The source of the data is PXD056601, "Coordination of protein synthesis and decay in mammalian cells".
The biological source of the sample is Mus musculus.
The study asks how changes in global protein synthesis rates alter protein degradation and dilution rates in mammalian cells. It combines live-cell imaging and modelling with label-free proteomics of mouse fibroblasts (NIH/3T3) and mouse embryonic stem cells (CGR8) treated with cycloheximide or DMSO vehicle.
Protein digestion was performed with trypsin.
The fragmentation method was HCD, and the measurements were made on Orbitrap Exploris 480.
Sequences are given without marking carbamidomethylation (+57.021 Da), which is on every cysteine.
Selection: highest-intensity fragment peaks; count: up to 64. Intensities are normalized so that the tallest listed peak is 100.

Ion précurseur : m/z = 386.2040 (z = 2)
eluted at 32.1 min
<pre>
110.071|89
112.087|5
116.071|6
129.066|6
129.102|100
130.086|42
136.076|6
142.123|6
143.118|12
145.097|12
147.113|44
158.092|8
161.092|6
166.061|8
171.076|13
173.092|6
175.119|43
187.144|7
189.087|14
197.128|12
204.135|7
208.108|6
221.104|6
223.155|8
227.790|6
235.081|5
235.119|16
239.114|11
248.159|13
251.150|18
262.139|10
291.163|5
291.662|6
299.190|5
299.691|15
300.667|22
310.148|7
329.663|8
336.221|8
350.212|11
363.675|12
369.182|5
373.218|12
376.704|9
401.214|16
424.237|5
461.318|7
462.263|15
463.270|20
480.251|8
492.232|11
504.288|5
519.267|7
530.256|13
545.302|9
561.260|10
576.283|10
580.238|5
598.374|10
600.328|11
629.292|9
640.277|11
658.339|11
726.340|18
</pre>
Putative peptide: HTASVEK
Confidence in the match: likely
Other candidates: nothing close
Observed mass: 770.393 Da
Annotation: 110.071 = immonium H, 129.102 = y1-H2O, 130.086 = y1-NH3, 147.113 = y1, 221.104 = b2-H2O, 239.114 = b2, 310.148 = b3, 462.263 = y4